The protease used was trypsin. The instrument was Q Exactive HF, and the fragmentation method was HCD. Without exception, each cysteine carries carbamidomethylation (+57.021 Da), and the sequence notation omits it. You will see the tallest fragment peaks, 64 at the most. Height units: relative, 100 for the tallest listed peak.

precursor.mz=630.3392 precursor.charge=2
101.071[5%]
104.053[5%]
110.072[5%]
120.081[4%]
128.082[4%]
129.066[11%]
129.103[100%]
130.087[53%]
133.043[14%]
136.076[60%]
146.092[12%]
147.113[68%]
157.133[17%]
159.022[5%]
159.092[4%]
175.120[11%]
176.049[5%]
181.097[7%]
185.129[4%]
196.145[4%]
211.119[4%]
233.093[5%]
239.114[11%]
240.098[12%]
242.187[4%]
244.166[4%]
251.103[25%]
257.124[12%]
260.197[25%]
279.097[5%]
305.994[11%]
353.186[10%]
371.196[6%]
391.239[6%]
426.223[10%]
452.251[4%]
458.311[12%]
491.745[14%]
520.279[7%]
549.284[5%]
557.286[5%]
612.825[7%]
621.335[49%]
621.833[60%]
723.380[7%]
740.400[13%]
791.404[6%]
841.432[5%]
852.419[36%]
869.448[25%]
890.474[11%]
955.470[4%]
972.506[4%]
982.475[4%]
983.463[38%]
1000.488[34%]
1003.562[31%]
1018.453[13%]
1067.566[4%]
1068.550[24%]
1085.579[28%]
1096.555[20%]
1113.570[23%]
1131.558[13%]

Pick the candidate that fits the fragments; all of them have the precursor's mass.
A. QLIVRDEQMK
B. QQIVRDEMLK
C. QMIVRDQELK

QQIVRDEMLK, option B. Tally of matched b and y ions: 3 for A, 13 for B and 5 for C.

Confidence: almost certain
Fragment matches: 147.113: y1, 260.197: y2, 391.239: y3, 520.279: y4, 791.404: y6, 890.474: y7, 1003.562: y8, 257.124: b2, 740.400: b6, 869.448: b7, 1000.488: b8, 1113.570: b9, 557.286: b9²⁺, 129.103: y1-H2O, 130.087: y1-NH3, 242.187: y2-H2O, 239.114: b2-H2O, 240.098: b2-NH3, 353.186: b3-NH3, 452.251: b4-NH3, 723.380: b6-NH3, 852.419: b7-NH3, 426.223: b7-H2O²⁺, 982.475: b8-H2O, 983.463: b8-NH3, 491.745: b8-H2O²⁺, 1096.555: b9-NH3, 101.071: a1, 1085.579: a9, 621.335: prec-H2O²⁺, 621.833: prec-NH3²⁺, 104.053: imm. M